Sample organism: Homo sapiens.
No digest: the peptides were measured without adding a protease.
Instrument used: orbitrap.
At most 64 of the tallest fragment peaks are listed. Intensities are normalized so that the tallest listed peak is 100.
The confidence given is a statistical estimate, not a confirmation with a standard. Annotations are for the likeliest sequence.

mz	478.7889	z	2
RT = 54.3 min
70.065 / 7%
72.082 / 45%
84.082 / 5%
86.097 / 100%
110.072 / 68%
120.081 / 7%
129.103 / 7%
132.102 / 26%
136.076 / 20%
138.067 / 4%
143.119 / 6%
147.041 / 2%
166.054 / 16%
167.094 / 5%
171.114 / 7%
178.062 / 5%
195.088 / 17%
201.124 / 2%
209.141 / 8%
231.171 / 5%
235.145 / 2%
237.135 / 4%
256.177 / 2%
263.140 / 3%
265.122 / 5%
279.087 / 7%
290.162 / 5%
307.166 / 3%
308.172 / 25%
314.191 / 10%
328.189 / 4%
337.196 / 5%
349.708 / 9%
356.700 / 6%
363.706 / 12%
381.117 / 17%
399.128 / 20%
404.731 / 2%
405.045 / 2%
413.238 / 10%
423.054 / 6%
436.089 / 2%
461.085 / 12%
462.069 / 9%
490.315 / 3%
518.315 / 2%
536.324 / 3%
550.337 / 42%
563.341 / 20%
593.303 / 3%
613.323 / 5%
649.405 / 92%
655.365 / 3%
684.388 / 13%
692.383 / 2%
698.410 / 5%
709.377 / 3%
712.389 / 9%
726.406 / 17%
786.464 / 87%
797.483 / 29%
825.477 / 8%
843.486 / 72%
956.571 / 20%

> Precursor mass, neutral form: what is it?
955.563 Da, from (m/z − 1.00728) × 2.

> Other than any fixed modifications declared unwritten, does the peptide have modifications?
Nope.

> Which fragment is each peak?
86.097 imm L/I, 649.405 y5, 786.464 y6, 843.486 y7, 110.072 imm H, 72.082 imm V, 550.337 y4, 797.483 a7, 132.102 y1, 308.172 b3, 563.341 b5, 956.571 precursor, 136.076 imm Y, 195.088 int. GH, 726.406 b6, 363.706 b6^2, 413.238 b7^2, 209.141 int. HV-CO, 825.477 b7, 171.114 b2, 143.119 a2, 290.162 b3-H2O, 167.094 int. GH-CO, 231.171 y2, 698.410 a6, 237.135 int. HV, 263.140 int. YV, 709.377 b6-NH3, 235.145 int. YV-CO, 404.731 b7-NH3^2, 256.177 int. VR

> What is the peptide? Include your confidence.
LGHVRYVL [confident, 99%]

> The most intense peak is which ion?
That peak, m/z 86.097, is imm L/I: the immonium ion of leucine or isoleucine.

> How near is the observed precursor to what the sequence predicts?
Against the calculated m/z of 478.7874, the error is +3.0 ppm.